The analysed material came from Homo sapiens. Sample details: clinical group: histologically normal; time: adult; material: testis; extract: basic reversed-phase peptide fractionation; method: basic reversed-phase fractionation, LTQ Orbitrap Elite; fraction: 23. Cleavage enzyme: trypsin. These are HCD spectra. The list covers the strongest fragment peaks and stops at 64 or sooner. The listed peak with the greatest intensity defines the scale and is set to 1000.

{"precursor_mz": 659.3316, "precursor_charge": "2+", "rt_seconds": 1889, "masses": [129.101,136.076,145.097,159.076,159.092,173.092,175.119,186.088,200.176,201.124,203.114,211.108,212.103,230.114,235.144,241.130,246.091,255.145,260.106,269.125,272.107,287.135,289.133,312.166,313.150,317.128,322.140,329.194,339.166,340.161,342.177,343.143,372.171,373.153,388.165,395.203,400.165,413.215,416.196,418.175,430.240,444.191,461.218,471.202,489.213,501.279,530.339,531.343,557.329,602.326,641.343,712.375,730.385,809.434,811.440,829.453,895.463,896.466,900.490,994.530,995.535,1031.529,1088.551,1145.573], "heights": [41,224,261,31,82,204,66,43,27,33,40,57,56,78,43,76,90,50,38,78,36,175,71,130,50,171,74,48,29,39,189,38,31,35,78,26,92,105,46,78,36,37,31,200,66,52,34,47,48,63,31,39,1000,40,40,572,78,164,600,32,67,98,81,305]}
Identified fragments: [(145.097, "a2"), (159.076, "int GT"), (173.092, "b2"), (175.119, "y1"), (186.088, "int AGG"), (212.103, "b3-H2O"), (230.114, "b3"), (246.091, "int GGM"), (255.145, "y2-NH3"), (260.106, "int GMA"), (269.125, "b4-H2O"), (287.135, "b4"), (312.166, "y3-NH3"), (317.128, "int AGGM"), (329.194, "y3"), (400.165, "b5-H2O"), (413.215, "y4-NH3"), (418.175, "b5"), (430.240, "y4"), (461.218, "a6"), (471.202, "b6-H2O"), (489.213, "b6"), (501.279, "y5"), (602.326, "y6"), (641.343, "y7-H2O"), (712.375, "y8-H2O"), (730.385, "y8"), (811.440, "y9-H2O"), (829.453, "y9"), (900.490, "y10"), (1031.529, "y11"), (1088.551, "y12"), (1145.573, "y13")]
First choice: TAGGMAVAGTATGPR (confidence 99%)
Mods: none
Chemical formula: C53H92N18O19S
Calculated monoisotopic mass: 1316.6507 Da
Precursor error: -1.5 ppm
Backbone bonds with an ion: 11 of 14
Protein's organism: Homo sapiens
Observed mass: 1316.649 Da
Order not shown by the fragments: T1-A2, A8-G9, G13-P14